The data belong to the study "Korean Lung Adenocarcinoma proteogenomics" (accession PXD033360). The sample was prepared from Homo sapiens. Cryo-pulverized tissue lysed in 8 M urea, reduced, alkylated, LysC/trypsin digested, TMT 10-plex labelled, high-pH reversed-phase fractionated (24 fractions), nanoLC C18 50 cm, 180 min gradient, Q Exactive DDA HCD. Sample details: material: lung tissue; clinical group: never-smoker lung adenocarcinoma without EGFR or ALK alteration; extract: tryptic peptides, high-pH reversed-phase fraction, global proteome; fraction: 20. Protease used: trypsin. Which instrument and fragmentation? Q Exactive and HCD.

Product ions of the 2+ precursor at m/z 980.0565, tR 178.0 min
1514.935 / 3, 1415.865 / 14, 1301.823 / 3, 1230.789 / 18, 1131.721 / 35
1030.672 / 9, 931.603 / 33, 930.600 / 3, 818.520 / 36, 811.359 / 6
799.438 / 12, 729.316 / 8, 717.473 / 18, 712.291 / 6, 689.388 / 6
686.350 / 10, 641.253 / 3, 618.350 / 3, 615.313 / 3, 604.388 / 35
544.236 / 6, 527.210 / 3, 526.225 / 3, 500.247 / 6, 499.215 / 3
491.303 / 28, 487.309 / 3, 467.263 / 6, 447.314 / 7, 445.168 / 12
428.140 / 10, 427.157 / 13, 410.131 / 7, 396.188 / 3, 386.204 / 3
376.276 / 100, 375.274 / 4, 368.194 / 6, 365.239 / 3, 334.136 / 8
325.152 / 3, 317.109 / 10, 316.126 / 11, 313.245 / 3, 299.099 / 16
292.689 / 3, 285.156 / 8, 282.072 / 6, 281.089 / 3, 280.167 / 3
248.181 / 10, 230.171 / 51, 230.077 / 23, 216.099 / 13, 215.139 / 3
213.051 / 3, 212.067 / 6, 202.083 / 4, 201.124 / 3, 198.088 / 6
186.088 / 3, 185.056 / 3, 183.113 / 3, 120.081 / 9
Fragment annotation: y1 +K(tmt) = 376.276 | y2 +D = 491.303 | y3 +L = 604.388 | y4 +L = 717.473 | y5 +T = 818.520 | y6 +L = 931.603 | y7 +V = 1030.672 | y8 +T = 1131.721 | y9 +V = 1230.789 | y10 +A = 1301.823 | y11 +N = 1415.865 | y12 +V = 1514.935 | b2 +DN = 230.077 | b3 +S = 317.109 | b4 +Q = 445.168 | b5 +V = 544.236 | b7 +NA = 729.316 | b2-H2O = 212.067 | b2-NH3 = 213.051 | b3-H2O = 299.099 | b4-H2O = 427.157 | b4-NH3 = 428.140 | b5-H2O = 526.225 | b5-NH3 = 527.210 | b6-NH3 = 641.253 | b7-NH3 = 712.291 | b8-NH3 = 811.359 | a2 = 202.083 | int VT-H2O = 183.113 | int NA = 186.088 | int SQ-H2O = 198.088 | int VT = 201.124 | int LT = 215.139 | int SQ = 216.099 | int VNA = 285.156 | int NAVT = 386.204 | cleaved tag = 230.171
ID: DNSQVNAVTVLTLLDK(tmt), probability 0.99
Modified residues: a TMT 6/10/11-plex tag on K16; Share of listed intensity explained: 80%; Cleavages seen: 14 of 15; Protein: Caveolae-associated protein 2 (CAVIN2, O95810); Protein positions: 49-64; Observed mass: 1958.098 Da